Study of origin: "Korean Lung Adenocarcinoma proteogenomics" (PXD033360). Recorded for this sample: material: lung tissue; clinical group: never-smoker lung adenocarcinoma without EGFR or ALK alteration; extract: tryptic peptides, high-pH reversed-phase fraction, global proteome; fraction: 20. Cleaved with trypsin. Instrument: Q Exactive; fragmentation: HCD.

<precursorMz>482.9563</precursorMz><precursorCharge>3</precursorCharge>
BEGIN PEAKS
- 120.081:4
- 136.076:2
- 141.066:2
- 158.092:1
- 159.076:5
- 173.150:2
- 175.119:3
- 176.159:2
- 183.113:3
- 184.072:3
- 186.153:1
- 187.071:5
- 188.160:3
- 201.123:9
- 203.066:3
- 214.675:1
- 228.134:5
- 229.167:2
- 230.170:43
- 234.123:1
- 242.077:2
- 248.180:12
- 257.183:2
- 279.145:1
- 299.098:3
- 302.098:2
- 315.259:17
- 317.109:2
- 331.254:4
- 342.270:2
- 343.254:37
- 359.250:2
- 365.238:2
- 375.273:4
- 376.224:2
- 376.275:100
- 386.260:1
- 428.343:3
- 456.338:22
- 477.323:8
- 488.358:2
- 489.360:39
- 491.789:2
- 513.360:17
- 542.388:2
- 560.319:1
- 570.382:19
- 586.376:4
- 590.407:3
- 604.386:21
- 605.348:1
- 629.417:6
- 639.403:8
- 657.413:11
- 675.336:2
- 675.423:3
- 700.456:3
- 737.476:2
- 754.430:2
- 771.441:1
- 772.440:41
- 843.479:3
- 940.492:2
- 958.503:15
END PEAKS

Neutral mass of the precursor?
With 1.00728 as the proton mass, (m/z − 1.00728) × 3 = 1445.847 Da.

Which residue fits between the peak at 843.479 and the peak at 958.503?
Gap 115.024: aspartate (D), residue mass 115.027.

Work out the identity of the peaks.
159.08 (internal-DA-CO); 187.07 (internal-DA); 203.07 (internal-SD); 228.13 (internal-IGG); 230.17 (cleaved tag); 302.10 (internal-DAD); 315.26 (a_1+); 317.11 (internal-GGSD); 343.25 (b_1+); 359.25 (y_1-NH3+); 376.28 (y_1+); 428.34 (a_2+); 456.34 (b_2+); 489.36 (y_2+); 513.36 (b_3+); 542.39 (a_4+); 570.38 (b_4+); 586.38 (y_3-H2O+); 604.39 (y_3+); 629.42 (a_5+); 639.40 (b_5-H2O+); 657.41 (b_5+); 675.42 (y_4+); 754.43 (b_6-H2O+); 772.44 (b_6+); 843.48 (b_7+); 940.49 (b_8-H2O+); 958.50 (b_8+)

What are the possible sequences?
{"[+229.1629]-IIGGSDADIK[+229.1629]": "99%"}

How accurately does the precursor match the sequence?
Calc. m/z 482.9571, error -1.7 ppm.

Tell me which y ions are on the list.
y1, y2, y3 and y4.